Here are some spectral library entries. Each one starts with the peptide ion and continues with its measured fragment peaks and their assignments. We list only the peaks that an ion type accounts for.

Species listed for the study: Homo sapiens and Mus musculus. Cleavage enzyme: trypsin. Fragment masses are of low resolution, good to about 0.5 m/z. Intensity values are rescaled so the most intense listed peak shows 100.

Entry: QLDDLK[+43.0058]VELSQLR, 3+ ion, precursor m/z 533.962
175.11 Th / 8 [y_1]
242.22 Th / 2 [b_2]
288.20 Th / 41 [y_2]
308.89 Th / 10 [y_5++]
364.33 Th / 10 [y_6-H2O++]
373.35 Th / 14 [y_6++]
378.83 Th / 41 [b_6++]
416.31 Th / 29 [y_3]
419.48 Th / 14 [b_7-H2O++]
422.70 Th / 33 [y_7++]
428.38 Th / 47 [b_7++]
492.86 Th / 49 [b_8++]
503.33 Th / 100 [y_4]
504.35 Th / 21 [y_4 13C]
508.44 Th / 21 [y_8++]
549.50 Th / 43 [b_9++]
593.01 Th / 35 [b_10++]
616.40 Th / 52 [y_5]
617.38 Th / 23 [y_5 13C]
657.06 Th / 32 [b_11++]
704.54 Th / 19 [b_12-H2O++]
713.61 Th / 37 [b_12++]
739.39 Th / 20 [b_6-NH3]
745.48 Th / 61 [y_6]
746.49 Th / 24 [y_6 13C]
756.44 Th / 38 [b_6]
757.41 Th / 15 [b_6 13C]
837.42 Th / 7 [b_7-H2O]
838.45 Th / 9 [b_7-NH3]
839.56 Th / 3 [b_7-NH3 13C]
844.51 Th / 26 [y_7]
845.48 Th / 14 [y_7 13C]
966.46 Th / 5 [b_8-H2O]
967.47 Th / 9 [b_8-NH3]
968.51 Th / 5 [b_8-NH3 13C]
984.50 Th / 21 [b_8]
985.58 Th / 10 [b_8 13C]
ID confidence: good